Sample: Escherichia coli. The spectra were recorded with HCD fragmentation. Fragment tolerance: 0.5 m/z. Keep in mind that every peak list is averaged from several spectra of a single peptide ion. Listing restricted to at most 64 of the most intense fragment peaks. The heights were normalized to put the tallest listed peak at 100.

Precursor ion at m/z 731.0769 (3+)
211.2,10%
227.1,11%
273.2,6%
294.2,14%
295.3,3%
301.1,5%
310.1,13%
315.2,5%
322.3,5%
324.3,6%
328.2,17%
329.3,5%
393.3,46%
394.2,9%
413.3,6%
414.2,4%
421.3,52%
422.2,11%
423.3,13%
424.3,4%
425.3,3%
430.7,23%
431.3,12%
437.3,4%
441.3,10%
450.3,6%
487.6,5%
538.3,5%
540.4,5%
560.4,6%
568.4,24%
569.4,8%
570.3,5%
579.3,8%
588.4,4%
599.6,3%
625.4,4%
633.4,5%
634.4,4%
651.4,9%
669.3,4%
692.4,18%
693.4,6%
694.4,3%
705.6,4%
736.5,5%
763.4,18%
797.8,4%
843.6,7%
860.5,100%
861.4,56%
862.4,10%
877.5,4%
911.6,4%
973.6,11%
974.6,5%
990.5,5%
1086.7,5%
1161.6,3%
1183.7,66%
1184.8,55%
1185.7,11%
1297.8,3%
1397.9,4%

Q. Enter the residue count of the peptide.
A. The peptide is 19 residues long.

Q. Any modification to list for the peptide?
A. Yes. To report: cyclisation to pyroglutamate on Q1.

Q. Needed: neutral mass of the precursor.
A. 2190.209 Da, obtained as 3 × (m/z − 1.00728).

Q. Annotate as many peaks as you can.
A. y(3) +QFR at 450.3, y(4) +E at 579.3, y(5) +L at 692.4, y(6) +A at 763.4, y(7) +P at 860.5, y(7)(2+) at 430.7, y(8) +L at 973.6, y(9) +L at 1086.7, y(10) +P at 1183.7, y(12) +TL at 1397.9, b(4) at 421.3, b(4)(2+) at 211.2, b(5) +F at 568.4, b(9)-H2O at 990.5, a(3) at 294.2, a(4) at 393.3, b(4) isotope at 422.2, b(5) isotope at 569.4, y(5) isotope at 693.4, y(7) isotope at 861.4, y(8) isotope at 974.6, y(10) isotope at 1184.8

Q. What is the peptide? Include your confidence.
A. Q[Gln->pyro-Glu]PLVFPETLPLLPALEQFR [near certain]

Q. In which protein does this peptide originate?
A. UPF0053 protein YegH (yegH, P76389), residues 374 to 392.

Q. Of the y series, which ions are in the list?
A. y3, y4, y5, y6, y7, y8, y9, y10 and y12.